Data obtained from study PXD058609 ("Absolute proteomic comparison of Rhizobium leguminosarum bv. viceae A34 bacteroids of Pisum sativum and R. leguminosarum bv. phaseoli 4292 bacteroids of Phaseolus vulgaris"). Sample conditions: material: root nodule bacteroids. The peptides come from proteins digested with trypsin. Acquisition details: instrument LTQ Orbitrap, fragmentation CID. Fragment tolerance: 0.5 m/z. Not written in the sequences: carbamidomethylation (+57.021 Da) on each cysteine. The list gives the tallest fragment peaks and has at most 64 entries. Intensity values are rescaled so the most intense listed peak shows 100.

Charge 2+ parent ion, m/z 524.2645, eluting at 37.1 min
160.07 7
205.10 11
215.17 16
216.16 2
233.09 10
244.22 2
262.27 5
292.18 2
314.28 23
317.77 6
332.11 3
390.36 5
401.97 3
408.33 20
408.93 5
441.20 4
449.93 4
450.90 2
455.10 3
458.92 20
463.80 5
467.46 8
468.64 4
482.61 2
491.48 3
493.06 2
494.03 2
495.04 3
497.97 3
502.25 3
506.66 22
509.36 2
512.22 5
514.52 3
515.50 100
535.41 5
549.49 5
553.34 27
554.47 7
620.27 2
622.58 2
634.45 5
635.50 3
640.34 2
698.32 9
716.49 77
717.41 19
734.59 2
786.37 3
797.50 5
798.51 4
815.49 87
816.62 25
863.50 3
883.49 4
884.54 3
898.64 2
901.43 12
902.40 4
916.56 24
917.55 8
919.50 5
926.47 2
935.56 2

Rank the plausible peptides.
MTVYYKDK [99%]

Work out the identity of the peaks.
* 515.50 = precursor-H2O^2
* 815.49 = y6
* 716.49 = y5
* 553.34 = y4
* 816.62 = y6 13C
* 916.56 = y7
* 314.28 = b3-H2O
* 408.33 = y6^2
* 458.92 = y7^2
* 717.41 = y5 13C
* 215.17 = b2-H2O
* 901.43 = b7
* 205.10 = a2
* 233.09 = b2
* 698.32 = y5-H2O
* 917.55 = y7 13C
* 554.47 = y4 13C
* 797.50 = y6-H2O
* 535.41 = y4-H2O
* 390.36 = y3
* 262.27 = y2
* 902.40 = b7 13C
* 883.49 = b7-H2O
* 332.11 = b3
* 786.37 = b6
* 244.22 = y2-H2O
* 640.34 = b5-H2O

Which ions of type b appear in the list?
b2, b3, b6 and b7.

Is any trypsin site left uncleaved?
1 missed: after K6.

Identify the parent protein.
LPS ABC transporter substrate-binding protein LptA (E0H31_30090, A0A8G2IU87, Rhizobium leguminosarum), residues 86 to 93; it is shared, with other genes numbering 2.

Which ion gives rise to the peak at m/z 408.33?
The identity of the m/z 408.33 peak is y6^2: the last 6 residues (VYYKDK), charge 2+.